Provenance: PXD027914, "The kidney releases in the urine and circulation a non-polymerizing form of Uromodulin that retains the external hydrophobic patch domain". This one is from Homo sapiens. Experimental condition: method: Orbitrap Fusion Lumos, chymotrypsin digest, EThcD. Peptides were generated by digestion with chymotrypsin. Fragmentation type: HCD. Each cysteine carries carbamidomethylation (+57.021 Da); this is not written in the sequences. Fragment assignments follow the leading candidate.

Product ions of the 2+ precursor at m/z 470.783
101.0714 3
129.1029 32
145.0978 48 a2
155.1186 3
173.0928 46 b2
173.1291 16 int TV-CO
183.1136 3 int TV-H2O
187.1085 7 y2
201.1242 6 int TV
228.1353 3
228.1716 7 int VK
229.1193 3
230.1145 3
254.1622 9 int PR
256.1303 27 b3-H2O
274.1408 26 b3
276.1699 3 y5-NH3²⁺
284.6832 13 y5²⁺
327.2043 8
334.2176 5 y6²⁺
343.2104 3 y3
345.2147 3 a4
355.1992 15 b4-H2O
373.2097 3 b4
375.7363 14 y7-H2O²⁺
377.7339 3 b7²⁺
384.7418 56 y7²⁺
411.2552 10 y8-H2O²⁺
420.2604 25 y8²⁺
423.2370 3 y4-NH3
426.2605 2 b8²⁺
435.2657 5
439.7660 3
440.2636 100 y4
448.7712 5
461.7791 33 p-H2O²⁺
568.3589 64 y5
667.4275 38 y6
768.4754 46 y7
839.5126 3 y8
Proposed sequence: TATVKPRPA
Confidence: confident
Other contenders: none
Modified residues: none | Formula: C41H73N13O12 | Intensity explained: 90% | Cleavages seen: 8 of 8 | Taxon: Homo sapiens | Specificity: one end was not made by the enzyme | Residues the ladder does not order: none